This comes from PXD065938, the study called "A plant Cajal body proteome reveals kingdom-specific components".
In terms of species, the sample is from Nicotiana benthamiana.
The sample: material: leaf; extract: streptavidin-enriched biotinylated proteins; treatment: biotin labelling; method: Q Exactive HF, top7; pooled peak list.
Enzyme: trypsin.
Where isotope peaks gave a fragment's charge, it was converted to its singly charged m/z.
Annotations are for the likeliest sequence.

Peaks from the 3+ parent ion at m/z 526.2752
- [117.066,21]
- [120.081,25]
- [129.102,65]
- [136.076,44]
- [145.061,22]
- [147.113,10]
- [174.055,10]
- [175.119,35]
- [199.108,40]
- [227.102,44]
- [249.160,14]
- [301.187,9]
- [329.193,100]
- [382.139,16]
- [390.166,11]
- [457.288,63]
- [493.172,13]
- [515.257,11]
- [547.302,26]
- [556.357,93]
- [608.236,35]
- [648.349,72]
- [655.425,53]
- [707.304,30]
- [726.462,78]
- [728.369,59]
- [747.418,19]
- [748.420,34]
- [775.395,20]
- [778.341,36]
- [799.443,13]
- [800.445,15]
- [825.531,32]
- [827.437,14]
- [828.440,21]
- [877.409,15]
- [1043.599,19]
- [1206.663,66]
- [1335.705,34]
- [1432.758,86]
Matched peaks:
y1: 175.119
y3: 329.193
y4: 457.288
y5: 556.357
y6: 655.425
y7: 726.462
y8: 825.531
y9: 1043.599
y10: 1206.663
y11: 1335.705
y12: 1432.758
b2: 145.061
a2: 117.066
internal PE-CO: 199.108
internal PE: 227.102
internal YW(diox): 382.139
internal PEY: 390.166
internal PEYW(diox): 608.236
internal PEYW(diox)V: 707.304
internal PEYW(diox)VA: 778.341
imm Y: 136.076
Candidate sequences:
1. GSPEYW(diox)VAVVKPGR [strong, 90%]
Mods: dioxidation on W6 | Mass error: -0.5 ppm | Share of listed intensity explained: 67% | Bonds covered: 11 of 13 | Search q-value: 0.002 | Order not fixed by the main ion series: G1-S2, P12-G13